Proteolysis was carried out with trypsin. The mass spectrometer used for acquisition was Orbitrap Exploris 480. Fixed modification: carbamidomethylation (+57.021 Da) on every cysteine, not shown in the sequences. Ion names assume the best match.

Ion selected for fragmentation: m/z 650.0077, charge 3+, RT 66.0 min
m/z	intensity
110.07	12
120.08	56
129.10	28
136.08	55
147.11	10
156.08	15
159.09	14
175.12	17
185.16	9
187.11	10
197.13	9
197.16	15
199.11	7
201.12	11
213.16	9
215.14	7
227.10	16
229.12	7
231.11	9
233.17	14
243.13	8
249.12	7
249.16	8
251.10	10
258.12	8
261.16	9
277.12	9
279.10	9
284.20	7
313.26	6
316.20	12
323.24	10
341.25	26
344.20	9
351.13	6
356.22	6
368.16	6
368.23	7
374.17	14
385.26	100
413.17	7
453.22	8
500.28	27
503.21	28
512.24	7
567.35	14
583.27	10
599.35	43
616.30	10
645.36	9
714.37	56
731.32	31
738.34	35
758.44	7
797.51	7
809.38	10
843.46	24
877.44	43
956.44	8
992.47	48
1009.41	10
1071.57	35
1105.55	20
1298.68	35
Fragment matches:
120.08 imm(F)
136.08 imm(Y)
175.12 y1
185.16 int VI-CO
199.11 int PE-CO
201.12 int LD-CO
213.16 int VI
215.14 int EL-CO
227.10 int PE
229.12 int LD
243.13 int EL
249.12 int EF-CO
251.10 int DY-CO
277.12 int EF
279.10 int DY
313.26 a3
323.24 b3-H2O
341.25 b3
368.23 y3-NH3
374.17 int PEF
385.26 y3
500.28 y4
503.21 int PEFE
567.35 b5
599.35 y5
616.30 int PEFEL
714.37 y6
731.32 int PEFELD
843.46 b7
877.44 y7
992.47 y8
1071.57 b9
1105.55 y9
Top candidate: KVIPEFELDYDVDPIR
Estimated probability: 0.99
Modifications: none | Chemical formula: C90H138N20O28 | Theoretical neutral mass: 1946.9989 Da | Error: +1.2 ppm | Share of listed intensity explained: 68% | Bond coverage: 10 of 15 | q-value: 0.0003 | Residues whose order the peaks leave open: K1-I3, P4-E5, F6-E7, P14-I15